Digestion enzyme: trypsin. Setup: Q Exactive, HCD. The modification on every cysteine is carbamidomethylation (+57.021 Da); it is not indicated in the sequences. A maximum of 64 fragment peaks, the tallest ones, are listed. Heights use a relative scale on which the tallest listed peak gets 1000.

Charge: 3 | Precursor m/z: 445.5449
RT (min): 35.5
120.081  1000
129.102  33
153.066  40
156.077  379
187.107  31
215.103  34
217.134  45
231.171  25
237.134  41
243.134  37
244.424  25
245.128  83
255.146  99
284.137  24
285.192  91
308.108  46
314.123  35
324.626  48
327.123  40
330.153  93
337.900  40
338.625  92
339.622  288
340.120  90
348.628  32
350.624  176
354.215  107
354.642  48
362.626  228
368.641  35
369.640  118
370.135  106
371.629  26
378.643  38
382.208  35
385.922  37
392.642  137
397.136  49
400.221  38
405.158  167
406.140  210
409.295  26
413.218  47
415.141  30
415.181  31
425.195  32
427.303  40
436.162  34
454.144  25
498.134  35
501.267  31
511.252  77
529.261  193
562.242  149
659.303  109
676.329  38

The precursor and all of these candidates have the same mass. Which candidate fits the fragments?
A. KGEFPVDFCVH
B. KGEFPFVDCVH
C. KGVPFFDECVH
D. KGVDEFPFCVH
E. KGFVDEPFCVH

Option D: KGVDEFPFCVH. Ion matches (b and y): 4 for A, 3 for B, 4 for C, 10 for D and 7 for E.

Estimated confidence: very strong, 99%
Fragment assignments:
immonium F 120.081
y_1 156.077
b_5 529.261
int PFC 405.158
y_4 562.242
y_5 659.303
y_2 255.146
y_5++ 330.153
b_3 285.192
int FP 245.128
b_5-H2O 511.252
int FC 308.108
int FP-CO 217.134
y_2-H2O 237.134
b_6 676.329
b_4 400.221
b_4-H2O 382.208
int VD 215.103
int VD-CO 187.107
y_3 415.181
a_5 501.267